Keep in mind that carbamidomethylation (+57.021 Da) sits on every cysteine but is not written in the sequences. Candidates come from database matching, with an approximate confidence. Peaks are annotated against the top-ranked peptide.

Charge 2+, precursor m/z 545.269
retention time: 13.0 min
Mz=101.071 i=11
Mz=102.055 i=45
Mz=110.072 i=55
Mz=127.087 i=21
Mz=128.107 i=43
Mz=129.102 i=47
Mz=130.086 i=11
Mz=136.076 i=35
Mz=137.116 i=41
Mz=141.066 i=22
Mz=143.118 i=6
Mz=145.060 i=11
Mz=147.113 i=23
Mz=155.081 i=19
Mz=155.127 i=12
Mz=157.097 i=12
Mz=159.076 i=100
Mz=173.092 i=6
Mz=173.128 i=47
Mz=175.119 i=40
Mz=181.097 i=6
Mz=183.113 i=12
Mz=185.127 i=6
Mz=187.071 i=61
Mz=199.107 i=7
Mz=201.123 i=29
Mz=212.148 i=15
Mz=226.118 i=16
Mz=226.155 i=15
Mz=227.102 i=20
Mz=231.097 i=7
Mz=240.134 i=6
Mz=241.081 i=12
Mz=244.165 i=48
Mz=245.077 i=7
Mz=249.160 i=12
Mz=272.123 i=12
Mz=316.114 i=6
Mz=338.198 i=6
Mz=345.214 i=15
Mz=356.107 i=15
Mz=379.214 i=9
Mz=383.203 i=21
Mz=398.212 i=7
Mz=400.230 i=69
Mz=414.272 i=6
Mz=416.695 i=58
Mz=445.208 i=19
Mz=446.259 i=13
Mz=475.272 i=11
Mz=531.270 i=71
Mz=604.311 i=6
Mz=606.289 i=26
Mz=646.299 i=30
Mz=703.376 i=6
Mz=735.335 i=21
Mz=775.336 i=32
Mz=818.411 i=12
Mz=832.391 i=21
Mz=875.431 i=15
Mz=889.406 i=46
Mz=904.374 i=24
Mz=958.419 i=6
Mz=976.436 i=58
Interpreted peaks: 102.055 (immonium E), 129.102 (y1-H2O), 130.086 (y1-NH3), 147.113 (y1), 173.128 (a2), 183.113 (b2-H2O), 201.123 (b2), 226.155 (y2-H2O), 240.134 (b3-H2O), 244.165 (y2), 345.214 (y3), 416.695 (y7(2+)), 445.208 (y8(2+)), 446.259 (y4), 606.289 (y5), 735.335 (y6), 832.391 (y7), 889.406 (y8), 958.419 (y9-H2O), 976.436 (y9)
Candidates: {"ISGPECTTPK": "99%"}
Modifications: only the fixed ones
Formula: C45H76N12O17S
Calculated mass: 1088.5172 Da
Share of listed intensity explained: 37%
Bonds covered: 9 of 9
Neutral mass: 1088.523 Da
Residues the ladder does not order: none

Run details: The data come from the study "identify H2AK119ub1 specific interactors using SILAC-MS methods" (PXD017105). Source species: Homo sapiens. SILAC-labelled 293T nuclear extract; pull-down with biotinylated H2A or H2AK119ub1 mononucleosomes on streptavidin beads; light and heavy eluates combined, in-gel digested; nano-LC-MS/MS on Easy nLC 1000 with Q Exactive. Conditions of this sample: strain: HEK293T; material: nuclear extract pull-down; extract: mononucleosome pull-down, in-gel digest; bait: H2AK119ub1 mononucleosome and unmodified H2A mononucleosome mixed. The proteins had been digested by trypsin. Tandem mass spectra were obtained on Q Exactive by means of HCD fragmentation.